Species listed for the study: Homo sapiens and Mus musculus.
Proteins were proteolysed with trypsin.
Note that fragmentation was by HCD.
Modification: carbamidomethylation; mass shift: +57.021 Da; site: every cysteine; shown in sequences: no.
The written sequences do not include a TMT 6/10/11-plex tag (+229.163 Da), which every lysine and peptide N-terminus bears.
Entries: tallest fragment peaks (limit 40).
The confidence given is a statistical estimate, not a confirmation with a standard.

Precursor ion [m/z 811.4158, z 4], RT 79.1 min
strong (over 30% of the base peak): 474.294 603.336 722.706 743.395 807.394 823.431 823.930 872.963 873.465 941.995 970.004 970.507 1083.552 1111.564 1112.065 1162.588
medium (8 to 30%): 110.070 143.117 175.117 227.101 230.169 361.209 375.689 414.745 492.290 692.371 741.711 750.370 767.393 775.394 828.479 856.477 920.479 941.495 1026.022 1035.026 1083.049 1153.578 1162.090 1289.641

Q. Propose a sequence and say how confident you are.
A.
1) MLEM(ox)GITGPEGHVLSRPEELEAEAVFR [0.99]

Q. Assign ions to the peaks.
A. y1 175.117 | y4 492.290 | y6 692.371 | y11 1289.641 | y14^2 823.431 | y15^2 872.963 | y16^2 941.495 | y17^2 970.004 | y19^2 1083.049 | y20^2 1111.564 | y21^2 1162.090 | b1 361.209 | b2 474.294 | b3 603.336 | b4 750.370 | b5 807.394 | b6 920.479 | b17^2 1026.022 | y21-17^2 1153.578 | b5-64 743.395 | b6-64 856.477 | internal PE 227.101 | imm H 110.070 | cleaved tag 230.169 | y14^2 M+1 823.930 | y15^2 M+1 873.465 | y16^2 M+1 941.995 | y17^2 M+1 970.507 | y19^2 M+1 1083.552 | y20^2 M+1 1112.065

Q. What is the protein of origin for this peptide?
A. Dihydropyrimidinase-related protein 3 (DPYSL3, Q14195, Homo sapiens), residues 212 to 238 (shared; other genes: 1).

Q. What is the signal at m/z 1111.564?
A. The peak at m/z 1111.564 is the ion y20^2, which here means the last 20 residues (GPEGHVLSRPEELEAEAVFR), charge 2+.

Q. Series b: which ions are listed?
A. b1, b2, b3, b4, b5, b6 and b17.